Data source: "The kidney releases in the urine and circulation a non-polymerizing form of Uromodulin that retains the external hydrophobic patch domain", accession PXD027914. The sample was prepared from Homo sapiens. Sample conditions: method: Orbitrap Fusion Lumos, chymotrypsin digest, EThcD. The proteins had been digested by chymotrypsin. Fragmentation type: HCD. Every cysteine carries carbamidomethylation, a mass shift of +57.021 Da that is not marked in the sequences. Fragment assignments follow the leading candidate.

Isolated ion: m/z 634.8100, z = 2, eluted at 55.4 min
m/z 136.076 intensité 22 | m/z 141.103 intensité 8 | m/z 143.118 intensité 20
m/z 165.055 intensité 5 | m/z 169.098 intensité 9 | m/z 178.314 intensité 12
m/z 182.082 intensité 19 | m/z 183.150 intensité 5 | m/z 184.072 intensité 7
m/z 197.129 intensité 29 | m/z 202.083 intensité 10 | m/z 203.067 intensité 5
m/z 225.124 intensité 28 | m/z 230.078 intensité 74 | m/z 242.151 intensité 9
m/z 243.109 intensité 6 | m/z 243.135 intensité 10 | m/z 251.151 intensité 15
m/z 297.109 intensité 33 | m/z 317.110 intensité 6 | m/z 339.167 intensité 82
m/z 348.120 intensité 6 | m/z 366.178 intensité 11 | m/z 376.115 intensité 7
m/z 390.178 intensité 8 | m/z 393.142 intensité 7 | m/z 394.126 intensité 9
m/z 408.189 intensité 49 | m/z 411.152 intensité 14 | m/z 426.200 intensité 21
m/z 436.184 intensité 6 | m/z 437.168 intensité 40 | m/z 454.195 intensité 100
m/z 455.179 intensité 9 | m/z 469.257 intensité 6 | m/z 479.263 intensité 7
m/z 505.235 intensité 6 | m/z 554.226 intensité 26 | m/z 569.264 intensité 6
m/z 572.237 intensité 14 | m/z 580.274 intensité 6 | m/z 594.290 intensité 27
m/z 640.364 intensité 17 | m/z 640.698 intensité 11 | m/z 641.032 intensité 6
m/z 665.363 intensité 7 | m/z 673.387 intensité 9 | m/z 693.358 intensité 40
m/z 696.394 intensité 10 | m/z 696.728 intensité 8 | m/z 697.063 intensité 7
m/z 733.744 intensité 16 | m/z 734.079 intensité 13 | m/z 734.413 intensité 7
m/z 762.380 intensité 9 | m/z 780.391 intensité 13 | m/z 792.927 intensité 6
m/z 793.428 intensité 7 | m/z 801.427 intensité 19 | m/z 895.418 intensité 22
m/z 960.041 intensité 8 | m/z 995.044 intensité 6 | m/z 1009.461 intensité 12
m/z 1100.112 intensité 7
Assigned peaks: y2-18 242.151; y2-17 243.135; b2 251.151; b3 366.178; b4 479.263; b9^2 505.235; b10^2 569.264; b5 594.290; a6 665.363; b6 693.358; b7-18 762.380; b7 780.391; b8 895.418; b9 1009.461
Possible sequences:
1. LHDLDVSDNQL	99%
PTMs: none
Elemental formula: C53H85N15O21
Monoisotopic mass: 1267.6044 Da
Precursor mass error: +0.8 ppm
Intensity explained: 18%
From protein: Vasorin (VASN, Q6EMK4)
Organism: Homo sapiens
Neutral mass: 1267.605 Da
Order taken from the database: L1-H2